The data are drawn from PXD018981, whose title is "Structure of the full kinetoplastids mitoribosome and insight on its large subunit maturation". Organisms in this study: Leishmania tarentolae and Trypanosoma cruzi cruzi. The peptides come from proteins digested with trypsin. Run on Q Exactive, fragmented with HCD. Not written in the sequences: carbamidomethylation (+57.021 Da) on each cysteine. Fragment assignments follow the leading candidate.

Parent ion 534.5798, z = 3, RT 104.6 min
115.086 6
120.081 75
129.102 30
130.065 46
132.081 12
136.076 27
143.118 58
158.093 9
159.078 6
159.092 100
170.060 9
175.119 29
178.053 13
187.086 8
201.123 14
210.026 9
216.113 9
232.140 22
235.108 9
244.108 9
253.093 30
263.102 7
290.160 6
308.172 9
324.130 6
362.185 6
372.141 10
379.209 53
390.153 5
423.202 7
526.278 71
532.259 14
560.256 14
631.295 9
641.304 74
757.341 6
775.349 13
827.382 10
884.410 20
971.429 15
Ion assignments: 175.119 y1 +R; 232.140 y2 +G; 379.209 y3 +F; 526.278 y4 +F; 641.304 y5 +D; 827.382 y6 +W; 884.410 y7 +G; 971.429 y8 +S; 308.172 b3 +GLH; 423.202 b4 +D; 560.256 b5 +H; 631.295 b6 +A; 775.349 b8 +SG; 158.093 y1-NH3; 362.185 y3-NH3; 290.160 b3-H2O; 757.341 b8-H2O; 143.118 a2; 532.259 a5; 159.078 internal-AS; 216.113 internal-GW-CO; 235.108 internal-DF-CO; 244.108 internal-GW; 253.093 internal-HD; 263.102 internal-DF; 324.130 internal-DHA; 390.153 internal-HDH; 120.081 F immonium; 159.092 W immonium
Putative peptide: GLHDHASGWDFFGR (99%)
Mods: none | Chemical formula: C73H96N22O20 | Precursor error: +0.3 ppm | Intensity explained: 79% | Bonds covered: 11 of 13 | Protein: Uncharacterized protein (LtaPh_2205300, A0A640KGD8) | Taxon: Leishmania tarentolae | Neutral mass: 1600.718 Da